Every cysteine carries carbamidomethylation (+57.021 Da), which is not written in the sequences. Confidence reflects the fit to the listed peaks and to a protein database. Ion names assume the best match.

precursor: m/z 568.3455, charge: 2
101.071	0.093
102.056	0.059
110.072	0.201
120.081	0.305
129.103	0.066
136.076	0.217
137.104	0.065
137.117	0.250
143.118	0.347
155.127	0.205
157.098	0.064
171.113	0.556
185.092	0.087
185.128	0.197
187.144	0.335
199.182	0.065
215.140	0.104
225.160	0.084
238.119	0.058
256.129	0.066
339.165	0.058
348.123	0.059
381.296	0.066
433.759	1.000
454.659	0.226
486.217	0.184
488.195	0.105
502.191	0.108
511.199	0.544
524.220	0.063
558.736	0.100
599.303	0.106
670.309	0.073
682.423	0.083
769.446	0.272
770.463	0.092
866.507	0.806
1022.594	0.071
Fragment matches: 155.13 = y1; 381.30 = y3; 682.42 = y6; 866.51 = y8; 433.76 = y8²⁺; 1022.59 = y10; 171.11 = b2; 137.12 = y1-H2O; 143.12 = a2; 129.10 = int. GV-CO; 157.10 = int. GV; 185.09 = int. PS; 238.12 = int. PSA-H2O; 256.13 = int. PSA; 486.22 = int. PSATE; 599.30 = int. PSATEI; 102.06 = E immonium
Peptide candidates:
1. IGVPSATEIIK[Label:13C(6)15N(2)] (very high, 99%)
Modifications: a heavy SILAC label on K11; Bond coverage: 6 of 10; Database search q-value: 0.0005; Protein match: Nucleolar RNA helicase 2 (DDX21, Q9NR30); Position in protein: 563-573; Measured neutral mass: 1134.676 Da; Order not fixed by the main ion series: P4-S5, A6-E8

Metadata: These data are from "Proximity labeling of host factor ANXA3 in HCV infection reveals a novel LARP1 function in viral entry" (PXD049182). Recorded for this sample: organism: Homo sapiens; hepatitis C virus; strain: Huh7.5; material: cell lysate streptavidin pull-down; extract: biotinylated proteins, streptavidin enrichment, in-gel trypsin digest. For digestion, trypsin was used. Fragmentation was carried out by HCD, with Q Exactive as the instrument.